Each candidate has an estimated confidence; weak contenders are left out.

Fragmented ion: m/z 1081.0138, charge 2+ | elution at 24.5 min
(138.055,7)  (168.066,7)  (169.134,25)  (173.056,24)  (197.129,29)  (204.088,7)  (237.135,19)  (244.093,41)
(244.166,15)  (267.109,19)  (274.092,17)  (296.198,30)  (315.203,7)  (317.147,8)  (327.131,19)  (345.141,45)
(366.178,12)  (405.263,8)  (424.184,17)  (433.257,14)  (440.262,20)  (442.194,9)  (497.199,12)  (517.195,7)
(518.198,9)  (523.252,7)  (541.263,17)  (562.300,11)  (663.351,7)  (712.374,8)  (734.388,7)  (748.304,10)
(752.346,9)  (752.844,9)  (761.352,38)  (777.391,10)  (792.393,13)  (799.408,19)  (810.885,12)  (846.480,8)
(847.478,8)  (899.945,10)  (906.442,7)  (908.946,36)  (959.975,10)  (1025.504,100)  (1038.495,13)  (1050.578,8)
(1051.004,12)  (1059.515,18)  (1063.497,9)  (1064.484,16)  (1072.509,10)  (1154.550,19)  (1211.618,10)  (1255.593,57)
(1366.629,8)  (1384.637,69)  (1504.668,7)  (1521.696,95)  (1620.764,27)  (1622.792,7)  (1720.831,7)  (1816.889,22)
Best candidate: (+43.01)-EATPVVHETEPESGSQPRPA
Certainty: 99%
PTMs: carbamylation on the N-terminus
Elemental formula: C90H141N27O35
Theoretical neutral mass: 2160.0083 Da
Intensity explained: 80%
Backbone bonds with an ion: 13 of 19
From protein: Protein PRRC2C (PRRC2C, Q9Y520)
Interpreted peaks: PV-CO internal at 169.134, b1 at 173.056, PV internal at 197.129, VH internal at 237.135, b2 at 244.093, HE internal at 267.109, PVV internal at 296.198, a3 at 317.147, b3-H2O at 327.131, b3 at 345.141, VHE internal at 366.178, b4-H2O at 424.184, PVVH internal at 433.257, y4 at 440.262, b4 at 442.194, HETE internal at 497.199, b5-H2O at 523.252, b5 at 541.263, PVVHE internal at 562.300, PVVHET internal at 663.351, y7 at 712.374, y14-H2O^2+ at 752.346, y14-NH3^2+ at 752.844, y14^2+ at 761.352, b7 at 777.391, y8 at 799.408, y15^2+ at 810.885, y17-H2O^2+ at 899.945, b8 at 906.442, y17^2+ at 908.946, y10 at 1025.504, precursor-NH3^2+ at 1072.509, y11 at 1154.550, y12 at 1255.593, y13-H2O at 1366.629, y13 at 1384.637, y14-NH3 at 1504.668, y14 at 1521.696, y15 at 1620.764, y17 at 1816.889

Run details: The sample is from Homo sapiens. Sample conditions: clinical group: histologically normal; time: adult; material: monocytes; extract: basic reversed-phase peptide fractionation; method: basic reversed-phase fractionation, LTQ Orbitrap Elite; fraction: 08. Precursors were fragmented using HCD.